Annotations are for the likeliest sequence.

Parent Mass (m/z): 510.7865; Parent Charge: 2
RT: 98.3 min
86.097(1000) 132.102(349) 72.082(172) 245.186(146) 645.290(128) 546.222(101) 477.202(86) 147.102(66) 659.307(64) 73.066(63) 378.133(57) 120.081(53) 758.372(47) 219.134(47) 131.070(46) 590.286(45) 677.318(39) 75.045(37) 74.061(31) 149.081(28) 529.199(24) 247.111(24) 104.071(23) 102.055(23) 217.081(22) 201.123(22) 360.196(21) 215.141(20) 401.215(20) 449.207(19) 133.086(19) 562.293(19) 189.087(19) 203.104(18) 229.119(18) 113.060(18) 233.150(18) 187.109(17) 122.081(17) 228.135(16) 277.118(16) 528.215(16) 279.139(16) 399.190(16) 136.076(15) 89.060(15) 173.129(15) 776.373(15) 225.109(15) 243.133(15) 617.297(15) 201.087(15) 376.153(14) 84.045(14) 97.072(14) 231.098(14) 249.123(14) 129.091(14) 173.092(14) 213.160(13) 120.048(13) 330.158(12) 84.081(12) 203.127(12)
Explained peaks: 72.082: imm V, 74.061: a1, 84.045: imm E-H2O, 86.097: imm L/I, 102.055: imm E, 132.102: y1, 173.129: internal IS-CO, 187.109: internal SV, 201.123: internal IS, 203.104: a2, 213.160: internal VI, 231.098: b2, 245.186: y2, 247.111: internal M(+15.99)V, 360.196: internal M(+15.99)VI, 376.153: internal EM(+15.99)V, 378.133: b3, 449.207: a4, 477.202: b4, 562.293: a5, 590.286: b5, 659.307: b6-H2O, 677.318: b6, 758.372: b7-H2O
Proposed sequence: TEM(+15.99)VISVLL (prob. 99%)
Chemical formula: C45H81N9O15S
Mass error: +1.1 ppm
Explained intensity: 68%
Bond coverage: 7 of 8
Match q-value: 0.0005
Taxon: Homo sapiens
Neutral mass: 1019.558 Da
Residues the ladder does not order: T1-E2

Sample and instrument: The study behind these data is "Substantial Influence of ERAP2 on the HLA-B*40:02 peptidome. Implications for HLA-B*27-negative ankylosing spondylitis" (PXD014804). Source species: Homo sapiens. Protease digestion: not performed. For these measurements the instrument was Q Exactive and fragmentation was done by HCD.